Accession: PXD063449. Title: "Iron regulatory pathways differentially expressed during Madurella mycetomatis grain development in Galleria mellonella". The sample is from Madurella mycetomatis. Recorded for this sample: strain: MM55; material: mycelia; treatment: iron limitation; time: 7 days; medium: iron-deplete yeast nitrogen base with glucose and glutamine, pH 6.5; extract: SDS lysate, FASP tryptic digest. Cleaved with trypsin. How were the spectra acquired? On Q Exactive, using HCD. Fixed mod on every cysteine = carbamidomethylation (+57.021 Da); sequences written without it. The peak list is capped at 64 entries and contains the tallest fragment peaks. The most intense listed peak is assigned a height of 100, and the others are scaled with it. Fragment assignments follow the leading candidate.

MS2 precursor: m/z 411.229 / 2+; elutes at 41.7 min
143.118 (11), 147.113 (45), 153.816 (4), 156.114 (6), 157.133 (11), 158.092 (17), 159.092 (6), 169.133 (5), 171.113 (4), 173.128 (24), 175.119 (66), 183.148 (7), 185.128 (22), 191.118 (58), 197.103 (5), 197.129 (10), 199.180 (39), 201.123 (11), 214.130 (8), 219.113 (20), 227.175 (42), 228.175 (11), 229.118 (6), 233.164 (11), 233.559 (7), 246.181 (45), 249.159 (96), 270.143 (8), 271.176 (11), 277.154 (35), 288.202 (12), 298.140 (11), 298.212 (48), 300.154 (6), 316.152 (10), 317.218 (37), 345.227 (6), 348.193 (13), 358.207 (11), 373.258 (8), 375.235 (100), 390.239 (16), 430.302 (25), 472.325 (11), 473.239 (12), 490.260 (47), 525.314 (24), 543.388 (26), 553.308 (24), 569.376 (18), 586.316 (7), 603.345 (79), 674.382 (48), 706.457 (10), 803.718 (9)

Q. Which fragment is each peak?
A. 175.119 y1, 288.202 y2, 375.235 y3, 490.260 y4, 603.345 y5, 674.382 y6, 219.113 b2, 158.092 y1-NH3, 271.176 y2-NH3, 358.207 y3-NH3, 473.239 y4-NH3, 586.316 y5-NH3, 191.118 a2, 298.140 LDS-H2O internal, 300.154 ALD internal, 316.152 LDS internal

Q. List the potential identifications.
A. FALDSLR
Match confidence: 99%

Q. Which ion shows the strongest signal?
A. mz=375.235; ion=y3; description=the last 3 residues (SLR), charge 1+

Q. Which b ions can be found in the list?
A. b2.

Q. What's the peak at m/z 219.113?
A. m/z 219.113, ion b2, the first 2 residues (FA), charge 1+.